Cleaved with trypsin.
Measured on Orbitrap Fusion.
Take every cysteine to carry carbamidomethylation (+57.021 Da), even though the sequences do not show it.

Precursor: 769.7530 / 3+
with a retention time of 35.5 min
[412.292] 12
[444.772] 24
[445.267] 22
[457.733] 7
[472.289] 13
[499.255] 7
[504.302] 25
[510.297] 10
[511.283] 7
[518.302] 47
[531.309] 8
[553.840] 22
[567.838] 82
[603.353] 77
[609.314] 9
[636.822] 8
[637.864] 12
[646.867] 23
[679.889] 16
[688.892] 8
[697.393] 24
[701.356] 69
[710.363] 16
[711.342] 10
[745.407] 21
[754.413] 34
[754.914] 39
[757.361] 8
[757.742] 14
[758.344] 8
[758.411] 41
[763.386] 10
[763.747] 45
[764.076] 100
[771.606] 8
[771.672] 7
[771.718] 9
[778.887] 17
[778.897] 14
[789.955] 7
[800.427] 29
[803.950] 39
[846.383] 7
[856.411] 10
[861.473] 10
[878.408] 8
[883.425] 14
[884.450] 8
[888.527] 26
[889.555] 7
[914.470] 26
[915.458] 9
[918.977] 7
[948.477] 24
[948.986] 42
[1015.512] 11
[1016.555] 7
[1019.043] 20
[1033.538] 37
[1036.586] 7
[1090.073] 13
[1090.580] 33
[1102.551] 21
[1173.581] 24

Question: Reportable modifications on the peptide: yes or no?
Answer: Negative.

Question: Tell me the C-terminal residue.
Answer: Arginine, i.e. R.

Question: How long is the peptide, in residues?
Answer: Length: 21 residues.

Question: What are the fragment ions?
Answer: 472.289 is y4+ | 701.356 is y6+ | 800.427 is y7+ | 914.470 is y8+ | 457.733 is y8++ | 1015.512 is y9+ | 1102.551 is y10+ | 1173.581 is y11+ | 636.822 is y12++ | 710.363 is y13++ | 778.897 is y14++ | 948.477 is y17++ | 1033.538 is y19++ | 1090.073 is y20++ | 412.292 is b4+ | 888.527 is b8+ | 444.772 is b8++ | 518.302 is b9++ | 567.838 is b10++ | 603.353 is b11++ | 646.867 is b12++ | 697.393 is b13++ | 754.413 is b14++ | 803.950 is b15++ | 499.255 is y9-H2O++ | 637.864 is b12-H2O++ | 688.892 is b13-NH3++ | 745.407 is b14-H2O++ | 763.747 is precursor-H2O+++ | 764.076 is precursor-NH3+++ | 754.914 is b14++ isotope | 948.986 is y17++ isotope

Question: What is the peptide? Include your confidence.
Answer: KLGLPIEHFVASTNVNDTVPR
Match confidence: 0.99

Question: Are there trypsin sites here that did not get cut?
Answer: Yes, 1; the enzyme did not cut after K1.